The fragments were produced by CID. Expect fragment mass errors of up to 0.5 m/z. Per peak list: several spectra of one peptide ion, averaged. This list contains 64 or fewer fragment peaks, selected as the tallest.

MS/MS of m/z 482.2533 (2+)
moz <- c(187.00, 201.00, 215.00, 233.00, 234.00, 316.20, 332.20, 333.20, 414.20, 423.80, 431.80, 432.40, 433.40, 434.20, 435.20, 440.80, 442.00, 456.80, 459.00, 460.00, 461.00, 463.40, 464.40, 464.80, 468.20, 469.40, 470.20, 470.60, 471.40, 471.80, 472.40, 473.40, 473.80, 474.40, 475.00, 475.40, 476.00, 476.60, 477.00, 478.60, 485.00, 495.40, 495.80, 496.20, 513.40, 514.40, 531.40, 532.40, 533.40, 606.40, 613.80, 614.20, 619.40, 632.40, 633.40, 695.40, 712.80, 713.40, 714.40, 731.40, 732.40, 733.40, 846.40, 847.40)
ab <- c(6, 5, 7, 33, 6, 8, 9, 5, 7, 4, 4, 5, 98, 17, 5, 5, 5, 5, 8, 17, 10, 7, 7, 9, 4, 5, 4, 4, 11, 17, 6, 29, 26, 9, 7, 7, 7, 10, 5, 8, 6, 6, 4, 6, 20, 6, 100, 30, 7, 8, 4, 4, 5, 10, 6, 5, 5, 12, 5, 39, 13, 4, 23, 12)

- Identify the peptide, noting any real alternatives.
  {"VTGSSVTVDV": "confident"}

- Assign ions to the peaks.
  233.00: y(2) | 332.20: y(3) | 433.40: y(4) | 619.40: y(6) | 432.40: b(5) | 531.40: b(6) | 632.40: b(7) | 731.40: b(8) | 846.40: b(9) | 414.20: b(5)-H2O | 513.40: b(6)-H2O | 713.40: b(8)-H2O | 473.40: precursor-H2O++ | 434.20: y(4) M+1 | 714.40: b(8)-H2O M+1 | 732.40: b(8) M+1 | 847.40: b(9) M+1

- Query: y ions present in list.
  y2, y3, y4 and y6.

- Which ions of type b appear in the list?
  b5, b6, b7, b8 and b9.

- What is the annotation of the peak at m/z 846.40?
  m/z 846.40 = b(9); the first 9 residues (VTGSSVTVD), charge 1+.